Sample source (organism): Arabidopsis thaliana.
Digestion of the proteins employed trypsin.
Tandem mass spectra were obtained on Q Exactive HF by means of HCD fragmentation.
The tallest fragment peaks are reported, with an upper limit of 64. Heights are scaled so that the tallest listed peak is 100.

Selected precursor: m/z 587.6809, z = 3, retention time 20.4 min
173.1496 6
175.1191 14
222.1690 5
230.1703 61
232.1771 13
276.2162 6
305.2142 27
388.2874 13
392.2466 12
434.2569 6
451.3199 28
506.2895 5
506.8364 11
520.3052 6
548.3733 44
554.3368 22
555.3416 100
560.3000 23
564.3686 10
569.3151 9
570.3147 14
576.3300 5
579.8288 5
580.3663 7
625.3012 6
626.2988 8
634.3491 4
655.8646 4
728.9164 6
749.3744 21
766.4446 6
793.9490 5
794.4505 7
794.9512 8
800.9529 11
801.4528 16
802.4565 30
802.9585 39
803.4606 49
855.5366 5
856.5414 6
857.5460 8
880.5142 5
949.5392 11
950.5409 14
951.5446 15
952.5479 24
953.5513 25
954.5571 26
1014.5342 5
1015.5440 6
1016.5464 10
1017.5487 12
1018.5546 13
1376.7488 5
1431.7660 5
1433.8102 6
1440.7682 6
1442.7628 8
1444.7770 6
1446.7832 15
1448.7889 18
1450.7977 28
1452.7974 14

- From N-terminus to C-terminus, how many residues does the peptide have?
  Residue count: 7.

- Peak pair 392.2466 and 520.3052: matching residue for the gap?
  Delta = 128.0586; match: glutamine (Q) (residue mass 128.0586).

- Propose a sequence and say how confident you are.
  [TMTpro]-SQNDK[TMTpro]EK[TMTpro] - 0.99

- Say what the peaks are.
  451.3199 is y_1 +K[TMTpro], 580.3663 is y_2 +E, 506.8364 is y_3^2+ +K[TMTpro], 392.2466 is b_1 +[TMTpro]-S, 520.3052 is b_2 +Q, 634.3491 is b_3 +N, 749.3744 is b_4 +D, 655.8646 is b_6^2+ +K[TMTpro]E, 555.3416 is y_4-18^2+, 305.2142 is cleaved tag

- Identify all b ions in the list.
  b1, b2, b3, b4 and b6.

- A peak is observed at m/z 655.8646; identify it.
  The identity of the m/z 655.8646 peak is b_6^2+: the first 6 residues (SQNDKE), charge 2+.

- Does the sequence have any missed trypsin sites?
  1, namely after K5.